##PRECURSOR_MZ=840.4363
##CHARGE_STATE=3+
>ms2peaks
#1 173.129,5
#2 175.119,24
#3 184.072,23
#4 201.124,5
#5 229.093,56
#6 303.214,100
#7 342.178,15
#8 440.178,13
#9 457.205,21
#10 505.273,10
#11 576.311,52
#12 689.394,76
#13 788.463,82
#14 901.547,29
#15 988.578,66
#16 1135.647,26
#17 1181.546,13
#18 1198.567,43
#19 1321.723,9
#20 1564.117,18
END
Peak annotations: 175.119 y1 +R, 303.214 y2 +K, 505.273 y4 +SD, 576.311 y5 +A, 689.394 y6 +L, 788.463 y7 +V, 901.547 y8 +I, 988.578 y9 +S, 1135.647 y10 +F, 1321.723 y11 +W, 229.093 b2 +(cam)-GN, 342.178 b3 +L, 457.205 b4 +D, 1198.567 b11, 440.178 b4-NH3, 1181.546 b11-NH3, 173.129 internal SI-CO, 201.124 internal SI
Sequences that fit:
1) (cam)-GNLDVDKLNGDWFSIVLASDKR, likely, 70%
Neutral mass: 2518.287 Da

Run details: The sample derives from Rattus norvegicus. Conditions of this sample: method: nanoLC-MS/MS, data-dependent acquisition, label-free. Digestion enzyme: trypsin.